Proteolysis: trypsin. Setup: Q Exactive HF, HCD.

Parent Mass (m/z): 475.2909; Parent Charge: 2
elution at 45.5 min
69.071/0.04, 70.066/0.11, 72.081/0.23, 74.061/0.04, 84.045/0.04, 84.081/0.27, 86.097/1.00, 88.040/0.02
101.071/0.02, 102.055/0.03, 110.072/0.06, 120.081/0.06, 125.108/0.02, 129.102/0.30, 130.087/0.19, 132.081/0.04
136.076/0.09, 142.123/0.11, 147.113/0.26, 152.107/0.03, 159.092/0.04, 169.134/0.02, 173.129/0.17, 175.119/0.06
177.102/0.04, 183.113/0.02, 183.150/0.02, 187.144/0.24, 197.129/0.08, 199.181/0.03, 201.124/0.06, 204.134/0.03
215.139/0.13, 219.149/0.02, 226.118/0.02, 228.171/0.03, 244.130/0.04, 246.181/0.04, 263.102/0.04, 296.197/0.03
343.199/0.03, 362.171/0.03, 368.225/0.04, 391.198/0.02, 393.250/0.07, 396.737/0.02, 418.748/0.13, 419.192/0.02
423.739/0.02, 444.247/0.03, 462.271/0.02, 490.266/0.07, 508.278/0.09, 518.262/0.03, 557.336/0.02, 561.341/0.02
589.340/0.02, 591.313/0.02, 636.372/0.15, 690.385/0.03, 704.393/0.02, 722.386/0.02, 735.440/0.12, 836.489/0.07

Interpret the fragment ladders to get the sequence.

With m/z 475.2909 and charge 2+, the precursor has a neutral mass of 948.567 Da.

y series, read from the C-terminus, starting from water plus a proton (19.018):
y1 147.113: +128.095 = K
y2 246.181: +99.068 = V
y3 393.250: +147.069 = F
y4 508.278: +115.028 = D
y5 636.372: +128.094 = K
y6 735.440: +99.068 = V
y7 836.489: +101.049 = T
Mass difference, last y ion to MH+: 113.09 = L/I

From a start of one proton (1.007), the b ions read from the N-terminal end:
b2 215.139: +214.132 = possibly L/I + T
b? 557.336: +342.197 = possibly R + W
b? 704.393: +147.057 = F
What remains between the final b ion and the whole peptide (MH+, less water)? 227.17 = possibly K + V

Match: ITVKDFVK, calculated mass 948.564 Da. Caveat: nothing in these steps tells L from I.

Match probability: 0.99
Peaks accounted for:
- y1, 147.113
- y2, 246.181
- y3, 393.250
- y4, 508.278
- y5, 636.372
- y6, 735.440
- y6++, 368.225
- y7, 836.489
- y7++, 418.748
- b2, 215.139
- b5, 557.336
- b6, 704.393
- y1-H2O, 129.102
- y1-NH3, 130.087
- y2-H2O, 228.171
- y4-H2O, 490.266
- b2-H2O, 197.129
- b3-H2O, 296.197
- a2, 187.144
- internal-TV-CO, 173.129
- internal-TV-H2O, 183.113
- internal-TV, 201.124
- internal-KD, 244.130
- internal-DF, 263.102
- internal-VKD, 343.199
- internal-DFV, 362.171
- internal-KDF, 391.198
- internal-TVKD, 444.247
- immonium V, 72.081
- immonium T, 74.061
- immonium K-NH3, 84.081
- immonium L/I, 86.097
- immonium D, 88.040
- immonium F, 120.081